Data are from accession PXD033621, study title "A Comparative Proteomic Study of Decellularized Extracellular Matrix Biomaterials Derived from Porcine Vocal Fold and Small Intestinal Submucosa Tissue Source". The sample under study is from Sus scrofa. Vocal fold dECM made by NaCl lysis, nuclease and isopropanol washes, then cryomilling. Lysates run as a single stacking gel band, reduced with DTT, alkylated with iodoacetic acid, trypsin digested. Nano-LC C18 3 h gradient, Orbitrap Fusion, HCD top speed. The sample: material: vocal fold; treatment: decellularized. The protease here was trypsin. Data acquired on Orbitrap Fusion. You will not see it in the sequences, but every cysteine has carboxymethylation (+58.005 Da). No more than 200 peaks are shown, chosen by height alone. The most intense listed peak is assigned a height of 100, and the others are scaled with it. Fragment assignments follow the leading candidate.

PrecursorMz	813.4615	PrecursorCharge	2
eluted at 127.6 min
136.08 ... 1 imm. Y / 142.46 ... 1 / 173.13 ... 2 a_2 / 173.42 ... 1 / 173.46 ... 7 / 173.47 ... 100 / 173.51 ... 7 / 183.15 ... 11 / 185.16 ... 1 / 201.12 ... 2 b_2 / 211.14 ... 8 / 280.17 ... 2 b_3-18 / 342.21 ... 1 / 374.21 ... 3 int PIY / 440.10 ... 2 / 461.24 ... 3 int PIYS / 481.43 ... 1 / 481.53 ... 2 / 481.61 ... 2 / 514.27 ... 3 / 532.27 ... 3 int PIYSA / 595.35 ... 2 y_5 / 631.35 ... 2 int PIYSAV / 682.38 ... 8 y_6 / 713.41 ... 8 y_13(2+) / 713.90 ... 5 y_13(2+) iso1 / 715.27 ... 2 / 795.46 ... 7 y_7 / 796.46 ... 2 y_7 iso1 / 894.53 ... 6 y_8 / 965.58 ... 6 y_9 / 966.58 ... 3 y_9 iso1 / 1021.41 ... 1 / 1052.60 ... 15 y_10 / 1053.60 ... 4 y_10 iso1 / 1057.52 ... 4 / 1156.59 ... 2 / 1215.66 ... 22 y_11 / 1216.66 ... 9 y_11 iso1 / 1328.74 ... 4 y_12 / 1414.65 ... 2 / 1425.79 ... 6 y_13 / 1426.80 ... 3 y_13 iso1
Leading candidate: VTPIYSAVLSSFLTK
ID confidence: near certain
Modifications: none; Molecular formula: C77H124N16O22; Mass error: +0.5 ppm; Intensity explained: 44%; Backbone bonds with an ion: 9 of 14; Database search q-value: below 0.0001; Measured neutral mass: 1624.908 Da; Order not shown by the fragments: V1-T2, S11-K15